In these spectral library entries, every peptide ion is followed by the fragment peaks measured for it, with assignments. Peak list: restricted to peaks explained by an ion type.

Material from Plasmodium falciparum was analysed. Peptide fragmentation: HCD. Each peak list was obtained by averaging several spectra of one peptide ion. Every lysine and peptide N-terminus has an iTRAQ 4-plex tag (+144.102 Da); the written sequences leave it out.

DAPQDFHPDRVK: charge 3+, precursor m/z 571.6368
110.071 [626] <imm. H>
260.137 [510] <b1>
273.697 [295] <y3^2>
291.215 [233] <y1>
331.174 [256] <b2>
341.146 [343] <int(PQD)>
448.265 [305] <y6^2>
521.801 [632] <y7^2>
579.313 [302] <y8^2>
671.312 [888] <b5>
691.869 [700] <y10^2>
692.370 [796] <y10^2 M+1>
727.388 [284] <y11^2>
758.465 [999] <y5>
895.521 [240] <y6>
Certainty: secure, 99%

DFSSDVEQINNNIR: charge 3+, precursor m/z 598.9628
101.071 [68] <imm. Q>
102.055 [147] <imm. E>
145.108 [39] <whole tag>
175.119 [196] <y1>
200.140 [38] <int(IN-CO)>
228.135 [48] <int(IN)>
229.094 [103] <int(NN)>
260.137 [160] <b1>
288.204 [63] <y2>
343.138 [50] <int(NNN)>
385.221 [42] <y3-NH3>
402.247 [67] <y3>
407.207 [81] <b2>
476.228 [74] <b3-H2O>
494.238 [80] <b3>
516.291 [117] <y4>
563.261 [93] <b4-H2O>
581.269 [58] <b4>
613.307 [93] <y5-NH3>
630.334 [482] <y5>
678.288 [95] <b5-H2O>
696.299 [999] <b5>
743.419 [253] <y6>
795.367 [168] <b6>
854.451 [88] <y7-NH3>
871.478 [141] <y7>
924.410 [88] <b7>
1000.520 [43] <y8>
Certainty: secure, 99%